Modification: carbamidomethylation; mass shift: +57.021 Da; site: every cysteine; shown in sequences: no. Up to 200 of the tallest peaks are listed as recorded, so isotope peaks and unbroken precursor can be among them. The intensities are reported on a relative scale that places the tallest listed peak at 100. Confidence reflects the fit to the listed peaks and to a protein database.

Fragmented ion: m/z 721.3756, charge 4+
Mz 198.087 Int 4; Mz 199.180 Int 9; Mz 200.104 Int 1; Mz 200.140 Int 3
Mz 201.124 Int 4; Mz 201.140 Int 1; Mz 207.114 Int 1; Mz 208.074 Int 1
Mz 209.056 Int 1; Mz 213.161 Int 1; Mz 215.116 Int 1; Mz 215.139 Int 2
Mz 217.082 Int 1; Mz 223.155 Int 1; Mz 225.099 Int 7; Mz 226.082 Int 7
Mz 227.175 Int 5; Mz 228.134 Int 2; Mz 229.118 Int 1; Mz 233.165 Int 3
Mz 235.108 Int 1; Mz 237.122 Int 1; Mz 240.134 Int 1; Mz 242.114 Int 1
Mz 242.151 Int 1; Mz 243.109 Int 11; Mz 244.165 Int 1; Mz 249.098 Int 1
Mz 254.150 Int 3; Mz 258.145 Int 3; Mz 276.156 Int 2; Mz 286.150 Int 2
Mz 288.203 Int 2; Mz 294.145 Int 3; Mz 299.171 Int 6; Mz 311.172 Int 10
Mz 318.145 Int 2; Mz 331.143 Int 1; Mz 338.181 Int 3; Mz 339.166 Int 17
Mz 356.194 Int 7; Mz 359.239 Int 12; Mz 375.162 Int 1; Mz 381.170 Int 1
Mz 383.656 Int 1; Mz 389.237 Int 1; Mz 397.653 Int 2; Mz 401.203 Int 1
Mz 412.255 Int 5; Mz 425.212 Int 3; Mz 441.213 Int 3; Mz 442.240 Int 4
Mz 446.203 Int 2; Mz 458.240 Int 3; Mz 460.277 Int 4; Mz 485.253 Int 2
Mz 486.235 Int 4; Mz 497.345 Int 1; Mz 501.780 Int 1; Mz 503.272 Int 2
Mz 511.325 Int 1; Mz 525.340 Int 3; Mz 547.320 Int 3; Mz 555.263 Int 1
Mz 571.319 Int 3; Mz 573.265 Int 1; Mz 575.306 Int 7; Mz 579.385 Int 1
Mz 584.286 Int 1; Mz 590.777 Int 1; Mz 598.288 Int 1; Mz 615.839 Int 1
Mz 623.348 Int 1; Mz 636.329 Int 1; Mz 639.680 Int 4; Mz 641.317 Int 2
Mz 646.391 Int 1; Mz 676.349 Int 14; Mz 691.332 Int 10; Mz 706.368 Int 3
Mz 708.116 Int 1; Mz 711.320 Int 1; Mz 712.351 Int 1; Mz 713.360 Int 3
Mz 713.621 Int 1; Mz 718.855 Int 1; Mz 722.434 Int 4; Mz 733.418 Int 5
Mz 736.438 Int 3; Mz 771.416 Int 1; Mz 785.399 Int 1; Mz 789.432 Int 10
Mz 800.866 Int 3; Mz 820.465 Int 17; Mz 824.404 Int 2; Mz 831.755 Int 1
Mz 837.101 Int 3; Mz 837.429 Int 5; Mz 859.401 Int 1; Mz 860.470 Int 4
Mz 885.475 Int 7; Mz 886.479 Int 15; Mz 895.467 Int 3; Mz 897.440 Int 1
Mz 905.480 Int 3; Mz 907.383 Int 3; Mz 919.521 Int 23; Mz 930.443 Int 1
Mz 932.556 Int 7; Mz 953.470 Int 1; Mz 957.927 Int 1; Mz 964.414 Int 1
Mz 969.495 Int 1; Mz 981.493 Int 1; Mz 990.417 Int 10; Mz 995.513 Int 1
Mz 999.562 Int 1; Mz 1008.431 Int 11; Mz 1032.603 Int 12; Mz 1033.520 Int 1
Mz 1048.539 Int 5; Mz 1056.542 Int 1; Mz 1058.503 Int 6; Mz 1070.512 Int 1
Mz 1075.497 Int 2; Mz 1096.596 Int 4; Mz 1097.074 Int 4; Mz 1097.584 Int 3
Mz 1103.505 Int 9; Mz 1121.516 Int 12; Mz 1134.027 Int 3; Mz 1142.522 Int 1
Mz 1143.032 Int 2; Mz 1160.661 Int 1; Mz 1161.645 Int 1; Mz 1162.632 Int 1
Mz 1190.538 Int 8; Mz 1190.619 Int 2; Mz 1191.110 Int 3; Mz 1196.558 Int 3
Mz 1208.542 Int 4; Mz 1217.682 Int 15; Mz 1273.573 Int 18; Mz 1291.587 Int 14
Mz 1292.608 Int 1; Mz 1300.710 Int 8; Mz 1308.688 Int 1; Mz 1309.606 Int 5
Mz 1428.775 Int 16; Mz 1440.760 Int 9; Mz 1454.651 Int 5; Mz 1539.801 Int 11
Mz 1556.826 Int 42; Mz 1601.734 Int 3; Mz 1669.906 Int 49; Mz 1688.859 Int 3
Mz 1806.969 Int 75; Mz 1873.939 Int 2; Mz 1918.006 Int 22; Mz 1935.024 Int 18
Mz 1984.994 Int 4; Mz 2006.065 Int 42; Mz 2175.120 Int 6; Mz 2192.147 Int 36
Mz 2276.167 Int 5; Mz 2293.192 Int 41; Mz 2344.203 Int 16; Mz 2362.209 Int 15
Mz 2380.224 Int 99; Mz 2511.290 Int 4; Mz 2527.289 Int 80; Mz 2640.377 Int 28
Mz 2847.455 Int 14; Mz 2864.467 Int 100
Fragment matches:
* 359.239 = y3
* 571.319 = y5
* 501.780 = y8++
* 1300.710 = y11
* 1428.775 = y12
* 1556.826 = y13
* 1669.906 = y14
* 1806.969 = y15
* 1935.024 = y16
* 2006.065 = y17
* 2192.147 = y18
* 2293.192 = y19
* 2380.224 = y20
* 1190.619 = y20++
* 2527.289 = y21
* 2640.377 = y22
* 243.109 = b2
* 356.194 = b3
* 706.368 = y12-NH3++
* 1539.801 = y13-NH3
* 895.467 = y15-NH3++
* 1918.006 = y16-NH3
* 2175.120 = y18-NH3
* 2276.167 = y19-NH3
* 2362.209 = y20-H2O
* 225.099 = b2-H2O
* 226.082 = b2-NH3
* 338.181 = b3-H2O
* 339.166 = b3-NH3
* 485.253 = b4-H2O
* 486.235 = b4-NH3
* 573.265 = b5-NH3
* 859.401 = b7-H2O
* 930.443 = b8-H2O
* 1058.503 = b9-H2O
* 598.288 = b10-H2O++
* 718.855 = b12-H2O++
* 215.116 = a2
* 200.104 = int(AQ)
* 200.140 = int(NL-CO)
* 201.124 = int(DI-CO)
* 207.114 = int(FS-CO)
* 228.134 = int(NL)
* 229.118 = int(DI)
* 235.108 = int(FS)
* 242.151 = int(LQ)
* 299.171 = int(ANI)
* 446.203 = int(STWA)
* 1191.110 = y20++ M+1
Best candidate: QNLFSTWAQHLQQANIQFRPDIAR
Confidence: 0.99
Also possible: nothing close
Chemical formula: C129H196N40O36
Precursor error: -0.1 ppm
Matched intensity: 54%
Backbone bonds with an ion: 15 of 23
Taxon: Nematostella vectensis
Stretches of unproven order: Q1-N2, A14-I16, Q17-R19, P20-D21, I22-R24

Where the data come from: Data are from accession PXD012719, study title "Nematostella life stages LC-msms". The sample under study is from Nematostella vectensis. The digest was prepared with trypsin. Mass spectrometer: Q Exactive. The peak lists were processed by MaxQuant, which moves fragments of known charge to their 1+ m/z.